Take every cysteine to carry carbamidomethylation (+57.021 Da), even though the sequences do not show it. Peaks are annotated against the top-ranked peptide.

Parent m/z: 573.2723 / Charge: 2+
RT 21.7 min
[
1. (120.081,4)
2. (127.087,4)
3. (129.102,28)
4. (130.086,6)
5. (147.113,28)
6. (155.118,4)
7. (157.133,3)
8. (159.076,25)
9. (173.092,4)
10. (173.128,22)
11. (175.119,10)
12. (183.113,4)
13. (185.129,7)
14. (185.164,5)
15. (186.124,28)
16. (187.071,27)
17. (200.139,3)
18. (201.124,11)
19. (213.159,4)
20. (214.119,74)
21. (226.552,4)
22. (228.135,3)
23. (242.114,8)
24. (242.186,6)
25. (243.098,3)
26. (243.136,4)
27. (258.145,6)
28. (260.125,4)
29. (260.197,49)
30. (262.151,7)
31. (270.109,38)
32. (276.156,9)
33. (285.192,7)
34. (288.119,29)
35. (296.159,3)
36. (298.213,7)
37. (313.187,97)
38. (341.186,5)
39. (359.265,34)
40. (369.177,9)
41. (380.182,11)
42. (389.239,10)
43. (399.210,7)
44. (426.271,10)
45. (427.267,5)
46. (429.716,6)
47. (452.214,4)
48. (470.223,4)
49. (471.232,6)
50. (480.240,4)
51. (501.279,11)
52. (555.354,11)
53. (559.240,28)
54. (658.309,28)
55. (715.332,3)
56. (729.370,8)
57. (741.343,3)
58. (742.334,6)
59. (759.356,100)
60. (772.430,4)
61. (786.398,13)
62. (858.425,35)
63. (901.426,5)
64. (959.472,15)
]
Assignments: 175.119 y1, 262.151 y2, 399.210 y3, 559.240 y4, 658.309 y5, 759.356 y6, 380.182 y6++, 858.425 y7, 429.716 y7++, 959.472 y8, 480.240 y8++, 187.071 b2, 288.119 b3, 741.343 y6-H2O, 742.334 y6-NH3, 471.232 y8-H2O++, 270.109 b3-H2O, 369.177 b4-H2O, 470.223 b5-H2O, 159.076 a2, 260.125 a3, 173.092 internal AT, 173.128 internal TV-CO, 183.113 internal TV-H2O, 201.124 internal TV
Interpretation: DATVTVCHSR 99%
Mods: only the fixed ones | Formula: C45H76N16O17S | Theoretical neutral mass: 1144.5295 Da | Precursor error: +0.5 ppm | Protein: Bifunctional protein FolD (folD, H9UE70) | Location: 174-183 | Order not fixed by the main ion series: D1-A2

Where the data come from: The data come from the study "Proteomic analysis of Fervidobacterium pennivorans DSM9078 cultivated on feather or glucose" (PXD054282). Sample from Fervidobacterium pennivorans DSM 9078. Sample details: strain: DSM 9078; genome: CP003260. Enzyme: trypsin. The measurements were made on Orbitrap Exploris 480.